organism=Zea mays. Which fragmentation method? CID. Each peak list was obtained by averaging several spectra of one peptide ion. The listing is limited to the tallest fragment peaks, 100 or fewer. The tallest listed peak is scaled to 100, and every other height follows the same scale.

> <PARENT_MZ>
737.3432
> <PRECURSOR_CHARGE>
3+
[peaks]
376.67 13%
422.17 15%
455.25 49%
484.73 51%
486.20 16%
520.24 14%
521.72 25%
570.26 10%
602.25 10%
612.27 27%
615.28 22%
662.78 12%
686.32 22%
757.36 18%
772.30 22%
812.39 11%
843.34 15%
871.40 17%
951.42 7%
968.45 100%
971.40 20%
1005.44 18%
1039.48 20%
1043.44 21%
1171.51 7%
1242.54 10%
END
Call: TVPC(cam)GSPLC(cam)AQAPNAAC(cam)PPGGK
Confidence: secure
Modifications: carbamidomethylation on C4, carbamidomethylation on C9 and carbamidomethylation on C17; Intensity explained: 72%; Backbone bonds with an ion: 10 of 21; Stretches of unproven order: T1-V2, P3-S6, P7-L8, C9-Q11, P18-K22
Marked peaks:
m/z 455.25: y5
m/z 615.28: y6
m/z 686.32: y7
m/z 757.36: y8
m/z 871.40: y9
m/z 968.45: y10
m/z 484.73: y10(2+)
m/z 1039.48: y11
m/z 520.24: y11(2+)
m/z 1005.44: y20(2+)
m/z 602.25: b6
m/z 812.39: b8
m/z 1171.51: b11
m/z 1242.54: b12
m/z 951.42: y10-17
m/z 570.26: internal PLC(cam)AQ
m/z 612.27: internal PC(cam)GSPL